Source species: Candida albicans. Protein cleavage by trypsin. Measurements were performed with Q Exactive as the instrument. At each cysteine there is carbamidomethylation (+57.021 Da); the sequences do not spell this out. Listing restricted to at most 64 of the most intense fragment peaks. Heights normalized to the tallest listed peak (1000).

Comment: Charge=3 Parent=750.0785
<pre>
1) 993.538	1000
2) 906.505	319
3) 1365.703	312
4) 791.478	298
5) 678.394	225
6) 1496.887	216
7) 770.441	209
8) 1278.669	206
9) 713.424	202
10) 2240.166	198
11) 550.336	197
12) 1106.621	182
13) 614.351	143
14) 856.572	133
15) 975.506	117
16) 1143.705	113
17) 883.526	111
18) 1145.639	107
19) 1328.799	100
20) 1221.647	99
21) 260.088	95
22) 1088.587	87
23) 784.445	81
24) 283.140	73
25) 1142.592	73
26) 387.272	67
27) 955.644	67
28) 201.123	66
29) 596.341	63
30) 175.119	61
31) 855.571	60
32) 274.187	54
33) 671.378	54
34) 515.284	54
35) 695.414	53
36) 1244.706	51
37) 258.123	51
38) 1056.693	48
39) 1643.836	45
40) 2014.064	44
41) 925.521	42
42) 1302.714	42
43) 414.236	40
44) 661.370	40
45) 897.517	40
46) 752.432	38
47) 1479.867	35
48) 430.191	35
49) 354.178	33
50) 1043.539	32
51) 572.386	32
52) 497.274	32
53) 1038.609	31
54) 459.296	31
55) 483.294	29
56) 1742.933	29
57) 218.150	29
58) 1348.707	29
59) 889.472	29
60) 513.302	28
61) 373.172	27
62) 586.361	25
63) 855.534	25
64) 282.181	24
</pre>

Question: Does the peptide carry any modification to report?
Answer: No, none.

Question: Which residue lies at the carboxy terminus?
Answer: Arginine, written R.

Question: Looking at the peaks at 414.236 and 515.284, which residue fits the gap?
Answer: Between the peaks lies a gap of 101.048, matching threonine (T), for which the residue mass is 101.048.

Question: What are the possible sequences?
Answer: VGKETVVGISGDISDLQYIVR
Probability: 99%

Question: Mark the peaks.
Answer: {"y1": 175.119, "internal-TV": 201.123, "internal-SGD": 260.088, "y2": 274.187, "internal-ISGD": 373.172, "y3": 387.272, "b4": 414.236, "y8++": 497.274, "b5": 515.284, "y4": 550.336, "a6": 586.361, "b6-H2O": 596.341, "b6": 614.351, "y5-NH3": 661.370, "y5": 678.394, "b7-H2O": 695.414, "b7": 713.424, "b8-H2O": 752.432, "b8": 770.441, "y6": 791.478, "a9": 855.534, "b9": 883.526, "y7-NH3": 889.472, "y7": 906.505, "y8": 993.538, "y9": 1106.621, "y10": 1221.647, "y11": 1278.669, "y12": 1365.703}

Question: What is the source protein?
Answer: Proteasome subunit beta (PRE4, A0A1D8PNC8), residues 87 to 107.

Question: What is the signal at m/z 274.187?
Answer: The ion observed at m/z 274.187 is y2. It represents the last 2 residues (VR), charge 1+.

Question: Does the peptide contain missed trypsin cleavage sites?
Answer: Count: 1. Location: after K3.